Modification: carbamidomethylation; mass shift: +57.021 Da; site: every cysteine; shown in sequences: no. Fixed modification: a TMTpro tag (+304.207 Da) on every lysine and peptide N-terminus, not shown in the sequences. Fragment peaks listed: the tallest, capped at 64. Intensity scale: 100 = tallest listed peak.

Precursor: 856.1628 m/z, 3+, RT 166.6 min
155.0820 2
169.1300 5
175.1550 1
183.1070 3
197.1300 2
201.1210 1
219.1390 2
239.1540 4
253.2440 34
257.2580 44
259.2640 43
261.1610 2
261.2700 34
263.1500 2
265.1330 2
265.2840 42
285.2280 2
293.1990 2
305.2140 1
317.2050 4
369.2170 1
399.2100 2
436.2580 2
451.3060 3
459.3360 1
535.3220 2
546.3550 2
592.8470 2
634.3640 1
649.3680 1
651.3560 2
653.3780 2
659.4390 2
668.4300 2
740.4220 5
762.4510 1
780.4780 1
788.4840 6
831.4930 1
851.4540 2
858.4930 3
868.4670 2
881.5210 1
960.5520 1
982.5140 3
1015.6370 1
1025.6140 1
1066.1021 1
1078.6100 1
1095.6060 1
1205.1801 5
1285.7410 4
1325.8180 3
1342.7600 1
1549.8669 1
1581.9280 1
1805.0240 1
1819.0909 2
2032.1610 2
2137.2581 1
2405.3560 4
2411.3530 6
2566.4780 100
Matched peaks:
* 1805.0240 = y13
* 2032.1610 = y16 +GGI
* 1066.1021 = y17^2+ +V
* 436.2580 = b1 +M
* 535.3220 = b2 +V
* 649.3680 = b4 +GG
* 762.4510 = b5 +I
* 858.4930 = y12-18^2+
* 2566.4780 = parent
* 305.2140 = cleaved tag
ID: MVGGIAQIIAAQEEMLRK
P(correct): 0.60
Measured neutral mass: 2565.467 Da
Probably mixed in: LQLELDSVTGLLNQSDSK (3+, m/z 856.82): b2 546.3550, y3 653.3780, b3 659.4390, b4 788.4840, y5 868.4670, y6 982.5140

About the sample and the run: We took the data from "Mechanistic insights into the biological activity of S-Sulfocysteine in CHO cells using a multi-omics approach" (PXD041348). Sample origin: Cricetulus griseus. Recorded for this sample: run type: fraction series; strain: CHO-K1 GS; material: cells; extract: tryptic peptides, high pH reversed-phase fraction; fraction: fraction 4. Proteins were cut into peptides with trypsin. The measurements were made on timsTOF Pro.